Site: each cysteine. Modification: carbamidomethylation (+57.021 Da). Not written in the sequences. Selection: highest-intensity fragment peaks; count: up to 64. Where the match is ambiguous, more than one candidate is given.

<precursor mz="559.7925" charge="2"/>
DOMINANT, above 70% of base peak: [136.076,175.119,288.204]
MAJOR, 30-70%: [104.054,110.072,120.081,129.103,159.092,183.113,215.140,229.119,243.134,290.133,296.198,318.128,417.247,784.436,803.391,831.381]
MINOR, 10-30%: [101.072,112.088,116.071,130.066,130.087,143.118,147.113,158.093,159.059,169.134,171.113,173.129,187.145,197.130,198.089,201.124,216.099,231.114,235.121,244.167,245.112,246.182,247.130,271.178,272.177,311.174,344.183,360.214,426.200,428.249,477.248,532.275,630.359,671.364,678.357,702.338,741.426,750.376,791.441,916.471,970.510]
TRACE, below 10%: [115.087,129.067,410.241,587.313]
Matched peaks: imm(M) 104.054; imm(R-NH3) 112.088; y1-NH3+ 158.093; imm(W) 159.092; y1+ 175.119; y2-NH3+ 271.178; y2+ 288.204; a2+ 290.133; b2+ 318.128; y3+ 417.247; y4+ 532.275; b4+ 587.313; b5+ 702.338; y6-NH3+ 784.436; a6+ 803.391; b6+ 831.381; y7-NH3+ 970.510
Putative peptide: MWLRDELR [firm, 99%]
Formula: C49H79N15O13S; Monoisotopic mass: 1117.5702 Da; Precursor mass error: +0.2 ppm; Bond coverage: 5 of 7; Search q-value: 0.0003; Source protein: argininosuccinate lyase (arg-10, Q7S4I8); Protein positions: 129-136; Measured neutral mass: 1117.570 Da

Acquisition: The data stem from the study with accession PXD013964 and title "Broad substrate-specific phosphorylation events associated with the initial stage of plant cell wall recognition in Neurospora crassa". Origin (species): Neurospora crassa. Sample conditions: strain: FGSC 2489; genotype: wild type; medium: Vogel's salts, pre-grown on 2% sucrose; treatment: cellobiose; dose: 0.5%; time: 2 minute. The proteins underwent trypsin digestion. Run on Q Exactive.